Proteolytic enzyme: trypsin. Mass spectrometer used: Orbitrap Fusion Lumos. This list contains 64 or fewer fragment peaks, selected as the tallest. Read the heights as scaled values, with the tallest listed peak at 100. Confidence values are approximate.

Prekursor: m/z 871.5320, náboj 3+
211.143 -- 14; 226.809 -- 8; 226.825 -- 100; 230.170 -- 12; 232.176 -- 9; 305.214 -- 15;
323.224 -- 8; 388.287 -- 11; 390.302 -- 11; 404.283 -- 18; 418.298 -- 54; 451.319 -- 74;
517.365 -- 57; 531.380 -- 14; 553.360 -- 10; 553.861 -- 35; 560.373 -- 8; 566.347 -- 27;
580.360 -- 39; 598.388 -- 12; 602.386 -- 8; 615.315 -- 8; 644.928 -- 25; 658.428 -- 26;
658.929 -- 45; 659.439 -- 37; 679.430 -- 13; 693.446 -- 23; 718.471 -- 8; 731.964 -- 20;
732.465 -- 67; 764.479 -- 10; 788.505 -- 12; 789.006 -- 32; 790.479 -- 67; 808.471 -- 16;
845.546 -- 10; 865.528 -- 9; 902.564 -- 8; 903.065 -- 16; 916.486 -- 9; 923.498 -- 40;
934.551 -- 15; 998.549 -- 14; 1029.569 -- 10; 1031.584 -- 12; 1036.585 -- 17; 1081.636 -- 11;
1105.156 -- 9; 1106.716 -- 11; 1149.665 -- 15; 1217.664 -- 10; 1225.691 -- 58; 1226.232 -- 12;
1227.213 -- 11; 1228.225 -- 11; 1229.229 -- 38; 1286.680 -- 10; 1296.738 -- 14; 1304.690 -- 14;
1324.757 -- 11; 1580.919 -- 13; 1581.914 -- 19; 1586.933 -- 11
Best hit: (tmtpro)-VGVK(tmtpro)NPLFLLDEIDK(tmtpro) - 0.99
PTMs: a TMTpro tag on the N-terminus, a TMTpro tag on K4 and a TMTpro tag on K15
Monoisotopic mass: 2611.5771 Da
Precursor mass error: -1.1 ppm
Bonds covered: 12 of 14
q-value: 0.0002
Precursor neutral mass: 2611.574 Da
Residues whose order the peaks leave open: G2-V3, K4-N5
Labelled peaks:
305.214,whole tag
404.283,b1
451.319,y1
553.861,b5(2+)
560.373,b3
566.347,y2
602.386,b6(2+)
658.929,b7(2+)
679.430,y3
732.465,b8(2+)
789.006,b9(2+)
808.471,y4
845.546,b10(2+)
865.528,prec-H2O(3+)
903.065,b11(2+)
923.498,y5
1036.585,y6
1081.636,b14(2+)
1105.156,y14(2+)
1106.716,b5
1149.665,y7
1296.738,y8
Probable co-eluting peptide: (tmtpro)-LLQMPGSWSPLVSM(ox)AIEK(tmtpro) (3+), giving b2 531.380, y2 580.360, b3 659.439, y3 693.446, y4 764.479, b4 790.479, y6 998.549, b7 1031.584, b8 1217.664, b9 1304.690